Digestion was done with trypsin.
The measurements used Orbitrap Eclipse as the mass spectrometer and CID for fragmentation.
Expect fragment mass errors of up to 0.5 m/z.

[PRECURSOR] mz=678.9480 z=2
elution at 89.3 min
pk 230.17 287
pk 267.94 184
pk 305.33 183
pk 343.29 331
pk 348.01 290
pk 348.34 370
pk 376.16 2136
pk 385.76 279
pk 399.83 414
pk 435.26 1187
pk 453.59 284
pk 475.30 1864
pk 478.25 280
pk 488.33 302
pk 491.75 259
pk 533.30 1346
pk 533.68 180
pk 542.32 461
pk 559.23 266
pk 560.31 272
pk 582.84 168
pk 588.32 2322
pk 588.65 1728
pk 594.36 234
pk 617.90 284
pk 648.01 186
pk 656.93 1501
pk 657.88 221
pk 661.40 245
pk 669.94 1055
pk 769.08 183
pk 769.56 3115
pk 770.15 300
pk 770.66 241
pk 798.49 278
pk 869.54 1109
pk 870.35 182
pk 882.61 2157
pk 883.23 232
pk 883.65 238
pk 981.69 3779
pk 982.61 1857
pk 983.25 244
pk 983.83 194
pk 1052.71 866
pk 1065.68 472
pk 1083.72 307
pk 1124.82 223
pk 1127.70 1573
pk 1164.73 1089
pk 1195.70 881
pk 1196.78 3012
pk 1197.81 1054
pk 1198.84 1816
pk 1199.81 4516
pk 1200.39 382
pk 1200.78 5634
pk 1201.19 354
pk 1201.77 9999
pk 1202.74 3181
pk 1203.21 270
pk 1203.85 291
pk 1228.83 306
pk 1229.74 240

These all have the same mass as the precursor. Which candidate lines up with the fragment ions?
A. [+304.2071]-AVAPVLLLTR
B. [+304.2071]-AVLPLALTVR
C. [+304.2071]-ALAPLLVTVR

Pick B, [+304.2071]-AVLPLALTVR. A count of matched b and y ions gives 5 for A, 12 for B and 10 for C.

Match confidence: confident, 99%
Assignments: a1+ (348.34); b1+ (376.16); b2+ (475.30); y4+ (488.33); y5-NH3+ (542.32); y5+ (559.23); a3+ (560.31); b3+ (588.32); prec-H2O++ (669.94); y7+ (769.56); b5+ (798.49); b6+ (869.54); b6+ 13C (870.35); y8+ (882.61); y9+ (981.69); b8-H2O+ (1065.68); b8+ (1083.72); b9-H2O+ (1164.73)